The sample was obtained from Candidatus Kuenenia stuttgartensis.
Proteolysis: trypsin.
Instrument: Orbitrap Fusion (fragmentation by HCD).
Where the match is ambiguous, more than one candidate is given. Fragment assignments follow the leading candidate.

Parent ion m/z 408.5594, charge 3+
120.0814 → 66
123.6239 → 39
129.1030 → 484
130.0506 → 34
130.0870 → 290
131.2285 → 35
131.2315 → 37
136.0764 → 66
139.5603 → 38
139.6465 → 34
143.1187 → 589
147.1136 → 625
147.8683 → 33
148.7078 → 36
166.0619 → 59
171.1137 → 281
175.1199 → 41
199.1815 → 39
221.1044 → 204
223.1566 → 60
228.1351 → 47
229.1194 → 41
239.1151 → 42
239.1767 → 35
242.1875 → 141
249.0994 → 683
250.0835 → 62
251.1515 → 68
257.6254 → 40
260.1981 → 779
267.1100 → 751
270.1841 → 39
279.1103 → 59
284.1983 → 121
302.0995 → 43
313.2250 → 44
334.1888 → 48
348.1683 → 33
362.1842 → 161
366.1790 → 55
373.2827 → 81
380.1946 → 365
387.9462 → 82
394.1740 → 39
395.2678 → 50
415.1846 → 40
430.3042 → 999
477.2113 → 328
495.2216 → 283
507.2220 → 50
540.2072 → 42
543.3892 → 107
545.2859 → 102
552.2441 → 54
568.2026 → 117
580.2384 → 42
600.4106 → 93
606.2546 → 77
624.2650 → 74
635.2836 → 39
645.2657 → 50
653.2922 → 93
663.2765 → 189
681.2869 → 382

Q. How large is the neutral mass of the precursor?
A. 1222.656 Da, which is the difference m/z − 1.00728 multiplied by 3.

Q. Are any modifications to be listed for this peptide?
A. No.

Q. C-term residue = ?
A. It is lysine (K).

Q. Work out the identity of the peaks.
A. y1-H2O 129.1030, y1-NH3 130.0870, int GL-CO 143.1187, y1 147.1136, int GL 171.1137, int HI-CO 223.1566, int GLG 228.1351, int ID 229.1194, a2 239.1151, y2-H2O 242.1875, b2-H2O 249.0994, int HI 251.1515, y2 260.1981, b2 267.1100, int LGI 284.1983, int DEG 302.0995, b3-H2O 362.1842, int HID 366.1790, y3 373.2827, b3 380.1946, int IDEG 415.1846, y4 430.3042, b4-H2O 477.2113, b4 495.2216, y5 543.3892, y6 600.4106, b5-H2O 606.2546, b5 624.2650, a6 653.2922, b6-H2O 663.2765, b6 681.2869

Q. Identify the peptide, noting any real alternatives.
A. EHIDEGLGILK
Certainty: 0.99
Runners-up: nothing close

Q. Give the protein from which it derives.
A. Acetylornithine aminotransferase (argD, Q1PX83, Kuenenia stuttgartiensis), residues 377 to 387.

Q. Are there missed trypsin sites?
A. None.

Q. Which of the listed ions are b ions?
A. b2, b3, b4, b5 and b6.